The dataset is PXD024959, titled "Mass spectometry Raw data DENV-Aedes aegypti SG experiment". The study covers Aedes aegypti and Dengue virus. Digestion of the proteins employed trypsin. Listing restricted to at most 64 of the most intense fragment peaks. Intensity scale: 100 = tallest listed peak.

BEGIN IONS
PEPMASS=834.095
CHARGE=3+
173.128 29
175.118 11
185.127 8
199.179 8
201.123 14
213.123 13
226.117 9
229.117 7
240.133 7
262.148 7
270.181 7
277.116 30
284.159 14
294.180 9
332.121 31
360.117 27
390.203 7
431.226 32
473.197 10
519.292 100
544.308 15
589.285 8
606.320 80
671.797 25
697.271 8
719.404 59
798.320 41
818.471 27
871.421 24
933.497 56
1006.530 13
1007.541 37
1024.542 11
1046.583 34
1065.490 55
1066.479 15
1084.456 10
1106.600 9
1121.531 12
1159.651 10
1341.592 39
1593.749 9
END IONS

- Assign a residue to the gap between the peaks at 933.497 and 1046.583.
  The distance between the peaks is 113.086, which fits the residue mass of leucine or isoleucine (L/I), 113.084.

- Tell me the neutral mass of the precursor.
  From (m/z − 1.00728) × 3 we get 2499.263 Da.

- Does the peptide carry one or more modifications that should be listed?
  No reportable modification.

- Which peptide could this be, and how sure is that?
  * SLDDEHTPGIFEIIDVLSPGAFK [near certain]

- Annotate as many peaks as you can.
  173.128 (a2); 201.123 (b2); 226.117 (internal PGA); 229.117 (internal LD); 277.116 (internal FE); 294.180 (y2); 519.292 (y5); 589.285 (y6-NH3); 606.320 (y6); 697.271 (b6); 719.404 (y7); 798.320 (b7); 818.471 (y8); 933.497 (y9); 1046.583 (y10); 1065.490 (b10); 1159.651 (y11); 1341.592 (b12)

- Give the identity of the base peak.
  m/z 519.292: y5, the last 5 residues (PGAFK), charge 1+.

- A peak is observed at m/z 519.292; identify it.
  That peak, m/z 519.292, is y5: the last 5 residues (PGAFK), charge 1+.